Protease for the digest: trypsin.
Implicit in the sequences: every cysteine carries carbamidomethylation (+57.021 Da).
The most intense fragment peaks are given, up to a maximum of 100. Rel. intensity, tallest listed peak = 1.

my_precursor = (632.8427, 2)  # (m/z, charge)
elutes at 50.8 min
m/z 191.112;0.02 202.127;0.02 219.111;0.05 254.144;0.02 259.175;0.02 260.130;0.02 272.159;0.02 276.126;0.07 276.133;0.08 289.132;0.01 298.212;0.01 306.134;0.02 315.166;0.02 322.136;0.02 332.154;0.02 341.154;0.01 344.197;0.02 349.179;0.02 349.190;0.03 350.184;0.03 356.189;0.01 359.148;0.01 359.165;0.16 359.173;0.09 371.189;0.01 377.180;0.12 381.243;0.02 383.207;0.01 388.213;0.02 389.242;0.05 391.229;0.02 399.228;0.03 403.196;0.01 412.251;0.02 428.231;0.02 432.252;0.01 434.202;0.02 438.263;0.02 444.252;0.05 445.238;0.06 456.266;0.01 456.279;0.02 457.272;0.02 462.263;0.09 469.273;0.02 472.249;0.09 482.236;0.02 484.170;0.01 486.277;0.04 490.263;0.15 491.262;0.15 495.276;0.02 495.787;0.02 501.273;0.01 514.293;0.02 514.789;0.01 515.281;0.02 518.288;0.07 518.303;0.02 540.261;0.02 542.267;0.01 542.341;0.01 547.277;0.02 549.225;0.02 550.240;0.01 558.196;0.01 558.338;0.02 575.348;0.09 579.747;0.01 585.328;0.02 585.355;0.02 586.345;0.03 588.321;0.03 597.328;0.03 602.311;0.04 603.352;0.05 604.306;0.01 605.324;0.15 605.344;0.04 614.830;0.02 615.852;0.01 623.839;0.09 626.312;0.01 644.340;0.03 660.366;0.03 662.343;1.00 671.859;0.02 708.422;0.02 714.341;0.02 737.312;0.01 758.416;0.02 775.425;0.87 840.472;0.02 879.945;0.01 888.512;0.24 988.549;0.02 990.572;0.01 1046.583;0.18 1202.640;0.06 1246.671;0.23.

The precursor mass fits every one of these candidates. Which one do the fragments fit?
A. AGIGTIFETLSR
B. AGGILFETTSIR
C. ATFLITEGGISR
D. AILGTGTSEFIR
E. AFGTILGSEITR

E = AFGTILGSEITR. The number of matched b and y ions is 3 for A, 2 for B, 2 for C, 3 for D and 15 for E.

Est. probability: 0.99
Ion assignments:
- b2, 219.111
- internal GTI, 272.159
- b3, 276.133
- b4-18, 359.173
- b4, 377.180
- y7(2+), 388.213
- y3, 389.242
- b5-18, 472.249
- y9-18(2+), 486.277
- b5, 490.263
- y9(2+), 495.276
- y10-18(2+), 514.789
- y10-17(2+), 515.281
- y4, 518.288
- a6, 575.348
- b6-18, 585.328
- y11-18(2+), 588.321
- y11(2+), 597.328
- b6, 603.352
- y5, 605.324
- parent-18(2+), 623.839
- y6-18, 644.340
- b7, 660.366
- y6, 662.343
- y7, 775.425
- y8, 888.512
- y10, 1046.583